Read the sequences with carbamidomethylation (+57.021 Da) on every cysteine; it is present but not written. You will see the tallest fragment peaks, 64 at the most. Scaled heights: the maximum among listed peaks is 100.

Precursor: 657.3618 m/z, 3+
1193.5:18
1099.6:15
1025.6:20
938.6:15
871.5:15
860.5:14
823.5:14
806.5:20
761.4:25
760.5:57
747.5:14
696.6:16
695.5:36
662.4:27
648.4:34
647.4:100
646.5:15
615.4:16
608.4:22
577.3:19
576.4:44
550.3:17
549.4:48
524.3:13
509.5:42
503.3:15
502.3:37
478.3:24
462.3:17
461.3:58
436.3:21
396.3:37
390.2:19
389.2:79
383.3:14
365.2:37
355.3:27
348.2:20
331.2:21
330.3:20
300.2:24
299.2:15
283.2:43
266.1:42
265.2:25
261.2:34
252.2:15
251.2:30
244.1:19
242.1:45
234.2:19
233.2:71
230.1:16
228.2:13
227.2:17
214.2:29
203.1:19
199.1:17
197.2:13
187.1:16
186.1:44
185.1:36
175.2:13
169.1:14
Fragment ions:
  283.2 y2 +QK[+8.0142]
  396.3 y3 +I
  509.5 y4 +L
  608.4 y5 +V
  695.5 y6 +S
  823.5 y7 +Q
  938.6 y8 +D
  1025.6 y9 +S
  261.2 b2 +FI
  389.2 b3 +Q
  502.3 b4 +L
  615.4 b5 +L
  265.2 y2-H2O
  266.1 y2-NH3
  806.5 y7-NH3
  233.2 a2
  390.2 b3 iso1
  503.3 b4 iso1
  696.6 y6 iso1
First choice: FIQLLSDQSDQSVLIQK[+8.0142]
P(correct): 99%
Theoretical neutral mass: 1969.0612 Da; Matched intensity: 34%; Organism: Homo sapiens; Measured neutral mass: 1969.064 Da

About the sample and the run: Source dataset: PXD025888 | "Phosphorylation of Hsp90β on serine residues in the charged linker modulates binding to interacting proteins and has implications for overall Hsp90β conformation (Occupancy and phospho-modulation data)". The sample is from Homo sapiens. Mass spectrometer: Orbitrap Fusion. MS2 resolution: low (0.5 m/z tolerance).